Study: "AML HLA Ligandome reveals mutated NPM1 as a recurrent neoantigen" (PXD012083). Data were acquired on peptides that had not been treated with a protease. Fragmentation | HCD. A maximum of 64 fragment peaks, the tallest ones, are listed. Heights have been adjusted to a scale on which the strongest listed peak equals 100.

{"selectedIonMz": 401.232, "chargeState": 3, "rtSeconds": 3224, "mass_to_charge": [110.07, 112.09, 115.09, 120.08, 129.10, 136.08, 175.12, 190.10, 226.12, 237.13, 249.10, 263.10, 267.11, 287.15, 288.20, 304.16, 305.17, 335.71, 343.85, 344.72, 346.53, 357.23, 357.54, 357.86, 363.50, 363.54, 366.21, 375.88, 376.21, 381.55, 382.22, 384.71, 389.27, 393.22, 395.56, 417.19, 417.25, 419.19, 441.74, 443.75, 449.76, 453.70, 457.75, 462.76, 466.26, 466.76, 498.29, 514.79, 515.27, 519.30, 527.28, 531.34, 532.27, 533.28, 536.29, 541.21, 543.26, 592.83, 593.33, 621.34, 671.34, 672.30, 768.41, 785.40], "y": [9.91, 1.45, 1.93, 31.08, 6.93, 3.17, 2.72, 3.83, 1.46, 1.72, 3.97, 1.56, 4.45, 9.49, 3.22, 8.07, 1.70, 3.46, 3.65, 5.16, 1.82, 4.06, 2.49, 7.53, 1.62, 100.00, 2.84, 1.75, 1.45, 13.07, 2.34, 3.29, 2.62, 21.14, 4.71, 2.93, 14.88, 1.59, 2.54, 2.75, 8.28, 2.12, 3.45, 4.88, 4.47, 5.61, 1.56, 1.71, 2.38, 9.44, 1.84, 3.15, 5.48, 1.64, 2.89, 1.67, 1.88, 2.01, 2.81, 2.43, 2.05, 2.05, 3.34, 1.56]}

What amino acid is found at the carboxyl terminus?
Leucine or isoleucine, written L/I.

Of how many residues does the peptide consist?
Its length is 9 residues.

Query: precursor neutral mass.
First m/z − 1.00728, then × 3: 1200.674 Da.

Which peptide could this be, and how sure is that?
FRLPRDERL (0.99)

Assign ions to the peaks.
112.09 = R-NH3 immonium; 120.08 = F immonium; 287.15 = b(2)-NH3; 288.20 = y(2); 335.71 = b(5)^2; 384.71 = b(6)-NH3^2; 389.27 = a(3); 393.22 = b(6)^2; 395.56 = prec-NH3^3; 417.25 = b(3); 449.76 = y(7)^2; 457.75 = b(7)^2; 519.30 = y(8)-NH3^2; 527.28 = b(8)-NH3^2; 532.27 = y(4); 671.34 = y(5)-NH3; 768.41 = b(6)-NH3

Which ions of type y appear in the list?
y2, y4 and y7.

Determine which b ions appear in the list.
b3, b5, b6 and b7.

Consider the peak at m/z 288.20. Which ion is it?
The peak at m/z 288.20 is the ion y(2), which here means the last 2 residues (RL), charge 1+.